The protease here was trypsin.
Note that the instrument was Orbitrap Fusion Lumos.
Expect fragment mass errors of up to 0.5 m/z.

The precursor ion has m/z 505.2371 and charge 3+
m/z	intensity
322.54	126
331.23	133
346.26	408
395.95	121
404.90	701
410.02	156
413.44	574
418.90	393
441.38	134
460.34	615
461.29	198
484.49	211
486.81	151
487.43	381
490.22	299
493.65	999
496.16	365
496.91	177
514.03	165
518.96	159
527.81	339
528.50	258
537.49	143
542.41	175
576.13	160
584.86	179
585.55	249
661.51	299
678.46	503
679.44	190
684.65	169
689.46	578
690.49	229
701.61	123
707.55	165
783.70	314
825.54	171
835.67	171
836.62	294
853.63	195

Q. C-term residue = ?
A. Arginine [R].

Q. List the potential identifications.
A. FGHVTFFW[Dioxidation]NGNR
Conf.: 90%

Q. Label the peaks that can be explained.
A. y_3 (346.26); b_7-H2O++ (410.02); y_6++ (413.44); b_7++ (418.90); b_4 (441.38); y_4 (460.34); y_4 isotope (461.29); y_7++ (486.81); b_8-H2O++ (518.96); b_8++ (527.81); y_8++ (537.49); b_5 (542.41); b_9++ (584.86); y_5 (678.46); y_5 isotope (679.44); b_6 (689.46); b_6 isotope (690.49); y_6 (825.54); b_7 (836.62)